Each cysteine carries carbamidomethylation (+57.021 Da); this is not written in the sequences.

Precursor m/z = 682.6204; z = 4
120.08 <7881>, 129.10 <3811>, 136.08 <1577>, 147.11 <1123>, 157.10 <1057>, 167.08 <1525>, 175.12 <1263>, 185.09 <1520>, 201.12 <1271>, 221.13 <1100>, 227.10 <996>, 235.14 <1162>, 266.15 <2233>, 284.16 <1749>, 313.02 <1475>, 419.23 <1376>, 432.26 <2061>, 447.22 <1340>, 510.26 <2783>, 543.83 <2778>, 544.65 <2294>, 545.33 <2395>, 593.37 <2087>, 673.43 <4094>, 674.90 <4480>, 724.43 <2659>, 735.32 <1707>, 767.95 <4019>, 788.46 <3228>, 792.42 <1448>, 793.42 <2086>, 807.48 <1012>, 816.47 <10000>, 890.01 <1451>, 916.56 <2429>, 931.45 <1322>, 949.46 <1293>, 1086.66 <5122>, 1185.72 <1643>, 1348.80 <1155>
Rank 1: FKNTEDITFPSVYVGLKDKLSGIR
Estimated confidence: secure
Monoisotopic mass: 2726.4643 Da | Share of listed intensity explained: 87% | Bond coverage: 14 of 23 | Taxon: Homo sapiens | Observed mass: 2726.452 Da
Fragment matches:
- 120.08: imm F
- 129.10: int(VG-28)
- 136.08: imm Y
- 157.10: int(VG)
- 167.08: int(PS-18)
- 175.12: y1
- 185.09: int(PS)
- 201.12: int(LS)
- 266.15: int(PSV-18)
- 284.16: int(PSV)
- 419.23: int(VYVG)
- 432.26: y4
- 447.22: int(PSVY)
- 543.83: y10^2
- 544.65: y15^3
- 545.33: y5
- 593.37: y11^2
- 673.43: y6
- 674.90: y12^2
- 724.43: y13^2
- 735.32: b6
- 767.95: y14^2
- 788.46: y7
- 807.48: y15-18^2
- 816.47: y15^2
- 890.01: y16^2
- 916.56: y8
- 931.45: b8-18
- 949.46: b8
- 1086.66: y10
- 1185.72: y11
- 1348.80: y12

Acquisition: The material is from Homo sapiens. Proteins were subjected to digestion with trypsin. Fragmented by HCD.